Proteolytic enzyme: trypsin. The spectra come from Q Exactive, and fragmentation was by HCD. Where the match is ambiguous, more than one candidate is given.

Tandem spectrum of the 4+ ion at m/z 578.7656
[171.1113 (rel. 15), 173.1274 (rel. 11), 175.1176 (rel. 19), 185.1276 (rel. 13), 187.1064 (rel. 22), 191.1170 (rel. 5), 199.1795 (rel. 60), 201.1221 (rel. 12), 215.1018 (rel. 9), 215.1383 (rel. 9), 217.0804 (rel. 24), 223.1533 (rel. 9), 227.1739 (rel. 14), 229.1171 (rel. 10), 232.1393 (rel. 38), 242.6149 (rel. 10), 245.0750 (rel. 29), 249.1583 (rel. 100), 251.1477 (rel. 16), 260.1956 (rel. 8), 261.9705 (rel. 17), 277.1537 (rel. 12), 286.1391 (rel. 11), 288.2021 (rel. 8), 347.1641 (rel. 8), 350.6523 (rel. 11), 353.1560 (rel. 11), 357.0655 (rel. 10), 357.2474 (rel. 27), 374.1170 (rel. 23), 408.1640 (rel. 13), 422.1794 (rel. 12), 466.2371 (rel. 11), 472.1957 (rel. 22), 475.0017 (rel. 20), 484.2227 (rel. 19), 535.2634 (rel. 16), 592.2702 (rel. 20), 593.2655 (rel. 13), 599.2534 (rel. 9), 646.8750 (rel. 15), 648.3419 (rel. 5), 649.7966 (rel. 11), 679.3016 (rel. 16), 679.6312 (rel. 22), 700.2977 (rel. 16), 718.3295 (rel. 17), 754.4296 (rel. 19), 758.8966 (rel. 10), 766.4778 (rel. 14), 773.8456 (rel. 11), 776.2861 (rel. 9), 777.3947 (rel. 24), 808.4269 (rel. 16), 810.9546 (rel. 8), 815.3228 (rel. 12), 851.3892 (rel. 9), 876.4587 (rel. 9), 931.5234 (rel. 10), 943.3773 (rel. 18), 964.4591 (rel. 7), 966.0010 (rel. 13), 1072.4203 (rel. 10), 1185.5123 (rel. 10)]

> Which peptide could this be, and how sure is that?
YIDEEVQHLLEGADTDHDGR, 0.99

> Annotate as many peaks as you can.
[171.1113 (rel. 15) [n/a], 173.1274 (rel. 11) [n/a], 175.1176 (rel. 19) [y1+], 185.1276 (rel. 13) [n/a], 187.1064 (rel. 22) [n/a], 191.1170 (rel. 5) [n/a], 199.1795 (rel. 60) [n/a], 201.1221 (rel. 12) [n/a], 215.1018 (rel. 9) [n/a], 215.1383 (rel. 9) [n/a], 217.0804 (rel. 24) [n/a], 223.1533 (rel. 9) [n/a], 227.1739 (rel. 14) [n/a], 229.1171 (rel. 10) [n/a], 232.1393 (rel. 38) [y2+], 242.6149 (rel. 10) [y4++], 245.0750 (rel. 29) [n/a], 249.1583 (rel. 100) [a2+], 251.1477 (rel. 16) [n/a], 260.1956 (rel. 8) [n/a], 261.9705 (rel. 17) [n/a], 277.1537 (rel. 12) [b2+], 286.1391 (rel. 11) [n/a], 288.2021 (rel. 8) [n/a], 347.1641 (rel. 8) [y3+], 350.6523 (rel. 11) [y6++], 353.1560 (rel. 11) [n/a], 357.0655 (rel. 10) [n/a], 357.2474 (rel. 27) [n/a], 374.1170 (rel. 23) [internal DEE], 408.1640 (rel. 13) [y7++], 422.1794 (rel. 12) [n/a], 466.2371 (rel. 11) [n/a], 472.1957 (rel. 22) [y9++], 475.0017 (rel. 20) [n/a], 484.2227 (rel. 19) [y4+], 535.2634 (rel. 16) [n/a], 592.2702 (rel. 20) [n/a], 593.2655 (rel. 13) [y11++], 599.2534 (rel. 9) [y5+], 646.8750 (rel. 15) [n/a], 648.3419 (rel. 5) [n/a], 649.7966 (rel. 11) [y12++], 679.3016 (rel. 16) [y18+++], 679.6312 (rel. 22) [y18+++ 13C], 700.2977 (rel. 16) [y6+], 718.3295 (rel. 17) [y13++], 754.4296 (rel. 19) [n/a], 758.8966 (rel. 10) [n/a], 766.4778 (rel. 14) [n/a], 773.8456 (rel. 11) [y14-NH3++], 776.2861 (rel. 9) [n/a], 777.3947 (rel. 24) [n/a], 808.4269 (rel. 16) [n/a], 810.9546 (rel. 8) [n/a], 815.3228 (rel. 12) [y7+], 851.3892 (rel. 9) [n/a], 876.4587 (rel. 9) [n/a], 931.5234 (rel. 10) [n/a], 943.3773 (rel. 18) [y9+], 964.4591 (rel. 7) [n/a], 966.0010 (rel. 13) [n/a], 1072.4203 (rel. 10) [y10+], 1185.5123 (rel. 10) [y11+]]

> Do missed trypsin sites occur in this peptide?
No.

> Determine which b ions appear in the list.
b2.

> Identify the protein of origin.
Reticulocalbin-3 (TRIADDRAFT_37183, B3RNM3, Trichoplax adhaerens), residues 269 to 288.